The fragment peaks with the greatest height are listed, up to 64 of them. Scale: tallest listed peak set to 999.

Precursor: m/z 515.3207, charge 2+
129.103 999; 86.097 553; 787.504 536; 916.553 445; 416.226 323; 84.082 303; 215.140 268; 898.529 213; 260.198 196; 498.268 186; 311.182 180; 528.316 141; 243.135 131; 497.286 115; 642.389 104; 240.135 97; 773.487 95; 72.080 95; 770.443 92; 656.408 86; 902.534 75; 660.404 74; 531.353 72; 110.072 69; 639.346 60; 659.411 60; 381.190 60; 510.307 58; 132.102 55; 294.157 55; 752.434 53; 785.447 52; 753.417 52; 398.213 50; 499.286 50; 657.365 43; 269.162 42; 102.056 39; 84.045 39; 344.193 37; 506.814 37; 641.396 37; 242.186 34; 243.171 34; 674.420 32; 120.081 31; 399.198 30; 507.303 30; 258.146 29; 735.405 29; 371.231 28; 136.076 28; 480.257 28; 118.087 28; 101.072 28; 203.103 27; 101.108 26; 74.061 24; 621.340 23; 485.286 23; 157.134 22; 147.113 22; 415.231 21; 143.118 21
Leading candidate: LEKQGTIKI, probability 99%
Modified residues: none; Chemical formula: C46H84N12O14; Intensity explained: 54%; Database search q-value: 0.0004; Taxon: Homo sapiens; Observed mass: 1028.627 Da; Residues the ladder does not order: G5-T6
Annotated peaks: 74.061 = immonium T, 84.045 = immonium E-H2O, 84.082 = immonium K-NH3, 86.097 = immonium L/I, 101.072 = immonium Q, 101.108 = immonium K, 102.056 = immonium E, 132.102 = y1, 215.140 = a2, 240.135 = EK-H2O internal, 242.186 = y2-H2O, 243.135 = b2, 243.171 = y2-NH3, 258.146 = EK internal, 260.198 = y2, 371.231 = b3, 415.231 = KQGT internal, 499.286 = b4, 506.814 = parent-NH3++, 531.353 = y5, 639.346 = b6-H2O, 641.396 = y6-H2O, 642.389 = y6-NH3, 657.365 = b6, 659.411 = y6, 752.434 = b7-H2O, 753.417 = b7-NH3, 770.443 = b7, 787.504 = y7, 898.529 = b8, 916.553 = y8

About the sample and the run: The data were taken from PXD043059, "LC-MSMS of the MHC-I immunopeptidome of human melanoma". Sample source (organism): Homo sapiens. The sample: extract: MHC class I immunoprecipitated peptides. Undigested sample; no protease applied. Acquisition instrument: orbitrap.